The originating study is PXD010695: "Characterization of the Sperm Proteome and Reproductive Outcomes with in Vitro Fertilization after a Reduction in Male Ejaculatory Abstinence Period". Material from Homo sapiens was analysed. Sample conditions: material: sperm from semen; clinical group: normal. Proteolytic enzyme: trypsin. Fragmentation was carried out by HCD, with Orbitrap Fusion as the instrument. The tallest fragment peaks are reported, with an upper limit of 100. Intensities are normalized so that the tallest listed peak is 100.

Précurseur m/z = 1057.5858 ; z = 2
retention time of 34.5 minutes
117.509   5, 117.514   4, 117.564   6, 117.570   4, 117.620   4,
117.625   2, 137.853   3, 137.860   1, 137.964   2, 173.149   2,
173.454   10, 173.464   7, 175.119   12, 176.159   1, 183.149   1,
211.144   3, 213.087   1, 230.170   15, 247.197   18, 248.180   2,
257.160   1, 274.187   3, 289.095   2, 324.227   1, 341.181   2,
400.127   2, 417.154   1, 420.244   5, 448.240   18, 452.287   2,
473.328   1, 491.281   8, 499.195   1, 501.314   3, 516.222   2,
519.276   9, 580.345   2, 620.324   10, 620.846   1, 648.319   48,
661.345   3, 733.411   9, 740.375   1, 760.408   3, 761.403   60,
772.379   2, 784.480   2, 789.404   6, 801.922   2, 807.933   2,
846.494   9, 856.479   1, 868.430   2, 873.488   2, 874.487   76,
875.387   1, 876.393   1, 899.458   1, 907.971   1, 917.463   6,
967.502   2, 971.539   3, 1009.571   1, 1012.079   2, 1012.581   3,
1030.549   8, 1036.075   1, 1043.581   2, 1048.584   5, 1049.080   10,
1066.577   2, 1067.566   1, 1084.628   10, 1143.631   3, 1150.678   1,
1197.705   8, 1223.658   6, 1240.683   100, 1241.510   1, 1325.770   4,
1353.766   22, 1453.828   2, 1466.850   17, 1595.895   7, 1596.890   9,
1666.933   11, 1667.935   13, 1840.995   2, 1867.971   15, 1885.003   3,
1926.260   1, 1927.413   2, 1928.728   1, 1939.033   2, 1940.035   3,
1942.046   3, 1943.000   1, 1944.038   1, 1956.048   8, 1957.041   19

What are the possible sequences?
(tmt)-W(diox)AELLPLLQQC(cam)QVVR (good, 90%)

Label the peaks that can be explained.
| m/z | ion |
|---|---|
| 175.12 | y1 |
| 183.15 | int LP-CO |
| 211.14 | int LP |
| 230.17 | tag ion |
| 257.16 | y2-NH3 |
| 274.19 | y2 |
| 289.10 | int QC(cam) |
| 324.23 | int LLP |
| 417.15 | int QQC(cam) |
| 420.24 | a1 |
| 448.24 | b1 |
| 452.29 | int PLLQ |
| 491.28 | a2 |
| 501.31 | y4 |
| 516.22 | int QC(cam)QV |
| 519.28 | b2 |
| 580.35 | int PLLQQ |
| 620.32 | a3 |
| 620.85 | y10^2 |
| 648.32 | b3 |
| 661.35 | y5 |
| 733.41 | a4 |
| 740.38 | int PLLQQC(cam) |
| 761.40 | b4 |
| 772.38 | y6-NH3 |
| 789.40 | y6 |
| 846.49 | a5 |
| 856.48 | b5-H2O |
| 874.49 | b5 |
| 917.46 | y7 |
| 971.54 | b6 |
| 1030.55 | y8 |
| 1048.58 | precursor-H2O^2 |
| 1049.08 | precursor-NH3^2 |
| 1084.63 | b7 |
| 1143.63 | y9 |
| 1197.71 | b8 |
| 1223.66 | y10-NH3 |
| 1240.68 | y10 |
| 1325.77 | b9 |
| 1353.77 | y11 |
| 1453.83 | b10 |
| 1466.85 | y12 |
| 1595.90 | y13 |
| 1596.89 | y13 isotope |
| 1666.93 | y14 |
| 1667.94 | y14 isotope |
| 1841.00 | b13 |
| 1940.04 | b14 |

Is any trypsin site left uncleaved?
No.

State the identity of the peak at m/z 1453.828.
m/z 1453.828 is assigned as b10, that is, the first 10 residues (WAELLPLLQQ), charge 1+.